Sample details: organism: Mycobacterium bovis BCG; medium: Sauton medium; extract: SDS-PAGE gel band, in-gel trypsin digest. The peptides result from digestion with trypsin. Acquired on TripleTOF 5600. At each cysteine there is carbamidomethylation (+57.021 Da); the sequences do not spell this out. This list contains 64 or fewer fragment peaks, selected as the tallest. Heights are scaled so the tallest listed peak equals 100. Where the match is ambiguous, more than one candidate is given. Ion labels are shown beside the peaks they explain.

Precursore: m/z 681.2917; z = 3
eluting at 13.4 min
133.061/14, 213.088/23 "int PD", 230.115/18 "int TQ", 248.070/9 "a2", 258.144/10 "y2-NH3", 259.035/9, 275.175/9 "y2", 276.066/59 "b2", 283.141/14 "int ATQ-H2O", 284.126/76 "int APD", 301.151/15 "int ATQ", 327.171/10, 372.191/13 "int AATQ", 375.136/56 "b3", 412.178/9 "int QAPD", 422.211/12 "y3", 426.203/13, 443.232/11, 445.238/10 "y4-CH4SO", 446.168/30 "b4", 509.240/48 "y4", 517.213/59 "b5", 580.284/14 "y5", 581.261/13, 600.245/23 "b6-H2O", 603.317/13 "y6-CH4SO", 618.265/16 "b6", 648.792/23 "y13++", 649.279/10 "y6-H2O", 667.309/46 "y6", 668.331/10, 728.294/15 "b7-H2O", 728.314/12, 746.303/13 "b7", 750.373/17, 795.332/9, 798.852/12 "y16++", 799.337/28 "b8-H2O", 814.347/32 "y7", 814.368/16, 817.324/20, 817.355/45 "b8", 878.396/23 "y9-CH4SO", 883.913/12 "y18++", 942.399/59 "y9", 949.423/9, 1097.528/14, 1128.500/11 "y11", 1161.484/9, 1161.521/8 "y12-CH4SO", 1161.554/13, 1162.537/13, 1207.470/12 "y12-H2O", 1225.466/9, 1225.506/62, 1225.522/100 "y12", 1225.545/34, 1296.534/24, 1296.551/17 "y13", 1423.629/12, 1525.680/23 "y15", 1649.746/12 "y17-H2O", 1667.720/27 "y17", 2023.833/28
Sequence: DCVAATQAPDAGAM[+15.9949]SASM[+15.9949]QK (confident)
Modifications: oxidation on M14 and oxidation on M18 | Monoisotopic mass: 2040.8551 Da | Precursor mass error: -0.9 ppm | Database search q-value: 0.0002 | Neutral mass: 2040.853 Da | Order not fixed by the main ion series: D1-C2, D10-A11, G12-A13, Q19-K20